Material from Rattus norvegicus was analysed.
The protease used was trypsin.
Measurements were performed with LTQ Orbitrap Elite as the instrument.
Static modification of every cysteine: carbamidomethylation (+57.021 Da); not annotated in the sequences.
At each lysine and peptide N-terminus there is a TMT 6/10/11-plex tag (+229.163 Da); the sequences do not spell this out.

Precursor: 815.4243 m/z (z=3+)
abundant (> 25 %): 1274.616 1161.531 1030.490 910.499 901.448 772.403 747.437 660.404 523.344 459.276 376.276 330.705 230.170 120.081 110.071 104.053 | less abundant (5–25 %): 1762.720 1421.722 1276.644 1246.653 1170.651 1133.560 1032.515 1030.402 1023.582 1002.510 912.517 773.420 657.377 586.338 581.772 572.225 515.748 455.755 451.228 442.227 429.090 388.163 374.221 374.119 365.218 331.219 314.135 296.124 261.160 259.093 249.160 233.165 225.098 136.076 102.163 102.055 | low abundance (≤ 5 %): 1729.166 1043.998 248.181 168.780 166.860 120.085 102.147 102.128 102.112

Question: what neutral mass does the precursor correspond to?
M = (m/z − 1.00728) × 3 = 2443.251 Da.

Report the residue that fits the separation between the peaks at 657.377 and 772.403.
gap=115.026; residue=aspartate (D); residue mass=115.027

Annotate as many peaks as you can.
102.055 is immonium E | 104.053 is immonium M | 110.071 is immonium H | 120.081 is immonium F | 136.076 is immonium Y | 225.098 is int(SH) | 230.170 is whole tag | 233.165 is int(LF-28) | 259.093 is int(EE) | 261.160 is int(LF) | 296.124 is int(PTD-18) | 314.135 is int(PTD) | 330.705 is y3^2 | 331.219 is b1 | 365.218 is y4-18^2 | 374.119 is int(DEE) | 374.221 is y4^2 | 376.276 is y1 | 388.163 is int(YSH) | 455.755 is y5^2 | 459.276 is b2 | 523.344 is y2 | 572.225 is int(PTDEE) | 657.377 is b4 | 660.404 is y3 | 747.437 is y4 | 772.403 is b5 | 901.448 is b6 | 910.499 is y5 | 1023.582 is y6 | 1030.490 is b7 | 1161.531 is b8 | 1170.651 is y7 | 1274.616 is b9

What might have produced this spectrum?
1. TQPTDEEMLFIYSHFK (confident, 99%)